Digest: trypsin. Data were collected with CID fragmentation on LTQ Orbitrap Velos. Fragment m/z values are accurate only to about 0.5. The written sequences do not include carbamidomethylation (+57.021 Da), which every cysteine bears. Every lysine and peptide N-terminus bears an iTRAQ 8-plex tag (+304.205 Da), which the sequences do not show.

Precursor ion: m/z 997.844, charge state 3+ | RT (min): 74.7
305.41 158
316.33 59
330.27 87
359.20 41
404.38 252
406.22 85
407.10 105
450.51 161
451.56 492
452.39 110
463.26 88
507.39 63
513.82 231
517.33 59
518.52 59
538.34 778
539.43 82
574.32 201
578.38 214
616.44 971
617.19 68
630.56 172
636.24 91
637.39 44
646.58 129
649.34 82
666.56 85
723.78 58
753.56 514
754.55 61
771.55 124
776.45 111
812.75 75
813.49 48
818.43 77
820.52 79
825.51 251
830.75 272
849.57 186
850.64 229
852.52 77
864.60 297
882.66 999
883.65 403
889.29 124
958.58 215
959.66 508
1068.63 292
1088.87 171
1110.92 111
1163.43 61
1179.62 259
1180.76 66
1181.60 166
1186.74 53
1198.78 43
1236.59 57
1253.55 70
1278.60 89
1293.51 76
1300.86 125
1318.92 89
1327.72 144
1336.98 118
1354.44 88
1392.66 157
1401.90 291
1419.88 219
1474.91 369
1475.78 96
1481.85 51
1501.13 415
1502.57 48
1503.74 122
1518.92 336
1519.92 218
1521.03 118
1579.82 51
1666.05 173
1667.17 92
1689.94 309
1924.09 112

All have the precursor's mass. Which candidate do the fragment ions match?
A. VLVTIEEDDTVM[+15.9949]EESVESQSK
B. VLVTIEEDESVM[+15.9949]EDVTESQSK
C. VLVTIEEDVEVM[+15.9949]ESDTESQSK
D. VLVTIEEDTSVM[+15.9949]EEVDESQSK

Result: A, VLVTIEEDDTVM[+15.9949]EESVESQSK. How many b and y ions match? 17 for A, 14 for B, 12 for C and 12 for D.

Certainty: high, 99%
Annotation: 451.56 (y1); 538.34 (y2); 666.56 (y3); 753.56 (y4); 882.66 (y5); 1068.63 (y7); 404.38 (b1); 517.33 (b2); 616.44 (b3); 830.75 (b5); 959.66 (b6); 1088.87 (b7); 1318.92 (b9); 1419.88 (b10); 1518.92 (b11); 1666.05 (b12); 1924.09 (b14); 864.60 (y5-H2O); 812.75 (b5-H2O); 1186.74 (b8-NH3); 1300.86 (b9-H2O); 889.29 (b13-H2O(2+)); 1179.62 (y18-H2O(2+) or y8-H2O); 452.39 (y1 iso1); 539.43 (y2 iso1); 754.55 (y4 iso1); 883.65 (y5 iso1); 1519.92 (b11 iso1); 1667.17 (b12 iso1)